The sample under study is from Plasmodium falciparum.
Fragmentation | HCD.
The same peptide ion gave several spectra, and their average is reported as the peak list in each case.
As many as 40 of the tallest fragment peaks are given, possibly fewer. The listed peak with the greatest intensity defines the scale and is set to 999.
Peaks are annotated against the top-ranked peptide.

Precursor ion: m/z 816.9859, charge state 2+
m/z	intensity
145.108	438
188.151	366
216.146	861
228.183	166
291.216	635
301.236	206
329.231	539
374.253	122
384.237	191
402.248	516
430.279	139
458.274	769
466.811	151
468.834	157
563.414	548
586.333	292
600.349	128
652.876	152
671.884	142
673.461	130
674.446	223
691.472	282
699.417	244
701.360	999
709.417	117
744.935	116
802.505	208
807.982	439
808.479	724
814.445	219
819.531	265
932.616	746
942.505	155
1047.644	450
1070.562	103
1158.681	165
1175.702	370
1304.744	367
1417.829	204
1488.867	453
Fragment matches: 291.216 y1 +K[iTRAQ4plex]; 563.414 y2 +K[iTRAQ4plex]; 691.472 y3 +Q; 819.531 y4 +Q; 932.616 y5 +L; 466.811 y5^2+; 1047.644 y6 +D; 1175.702 y7 +Q; 1304.744 y8 +E; 652.876 y8^2+; 1417.829 y9 +I; 709.417 y9^2+; 216.146 b1 +[iTRAQ4plex]-A; 329.231 b2 +I; 458.274 b3 +E; 586.333 b4 +Q; 701.360 b5 +D; 814.445 b6 +L; 942.505 b7 +Q; 1070.562 b8 +Q; 671.884 b9^2+ +K[iTRAQ4plex]; 673.461 y3-H2O; 674.446 y3-NH3; 802.505 y4-NH3; 1158.681 y7-NH3; 188.151 a1; 301.236 a2; 430.279 a3; 807.982 prec-H2O^2+; 808.479 prec-NH3^2+; 145.108 cleaved tag
Rank 1: [iTRAQ4plex]-AIEQDLQQK[iTRAQ4plex]K[iTRAQ4plex] (0.99)
Calculated mass: 1631.9572 Da | Bond coverage: 9 of 9 | Residues the ladder does not order: none